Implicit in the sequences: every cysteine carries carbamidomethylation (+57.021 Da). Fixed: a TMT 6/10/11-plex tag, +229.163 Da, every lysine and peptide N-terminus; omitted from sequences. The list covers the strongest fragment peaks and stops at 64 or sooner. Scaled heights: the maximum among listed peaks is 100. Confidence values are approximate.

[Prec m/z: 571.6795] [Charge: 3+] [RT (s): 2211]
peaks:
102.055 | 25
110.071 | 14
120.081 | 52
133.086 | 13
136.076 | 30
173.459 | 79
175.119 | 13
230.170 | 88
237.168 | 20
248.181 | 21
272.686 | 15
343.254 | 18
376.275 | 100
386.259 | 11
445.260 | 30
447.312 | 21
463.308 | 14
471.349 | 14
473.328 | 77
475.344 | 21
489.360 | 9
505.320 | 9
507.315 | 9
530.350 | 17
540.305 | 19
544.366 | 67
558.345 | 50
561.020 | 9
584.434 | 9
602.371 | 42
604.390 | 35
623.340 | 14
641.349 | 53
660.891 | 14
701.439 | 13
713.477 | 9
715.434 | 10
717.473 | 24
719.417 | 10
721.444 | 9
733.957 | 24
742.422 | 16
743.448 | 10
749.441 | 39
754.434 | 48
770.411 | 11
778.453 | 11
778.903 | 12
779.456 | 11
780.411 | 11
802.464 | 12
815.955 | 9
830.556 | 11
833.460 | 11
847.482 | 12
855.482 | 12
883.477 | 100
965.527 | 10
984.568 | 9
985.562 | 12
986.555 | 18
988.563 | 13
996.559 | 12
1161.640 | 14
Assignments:
* 604.390 = y3
* 717.473 = y4
* 830.556 = y5
* 540.305 = b2
* 641.349 = b3
* 754.434 = b4
* 883.477 = b5
* 996.559 = b6
* 733.957 = b8++
* 623.340 = b3-H2O
* 855.482 = a5
* 584.434 = internal ILK
* 713.477 = internal EILK
* 102.055 = imm(E)
* 120.081 = imm(F)
* 136.076 = imm(Y)
* 230.170 = tag ion
Putative peptide: FYTIEILKVE
Confidence: almost certain, 99%
Chemical formula: C77[13C]8H135N13[15N]2O21 | Precursor error: +0.0 ppm | Share of listed intensity explained: 36% | Bond coverage: 7 of 9 | Source protein: Prolactin-inducible protein (PIP, P12273) | Observed mass: 1712.017 Da | Order taken from the database: F1-Y2, V9-E10

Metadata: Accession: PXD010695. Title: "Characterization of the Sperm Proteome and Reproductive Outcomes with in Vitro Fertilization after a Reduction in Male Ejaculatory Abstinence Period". This one is from Homo sapiens. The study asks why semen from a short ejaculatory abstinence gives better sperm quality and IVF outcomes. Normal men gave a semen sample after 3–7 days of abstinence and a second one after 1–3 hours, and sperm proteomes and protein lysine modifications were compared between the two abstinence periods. Experimental condition: material: sperm from semen; clinical group: normal. Proteolysis was carried out with trypsin. Fragment spectra were generated by HCD and measured on Orbitrap Fusion.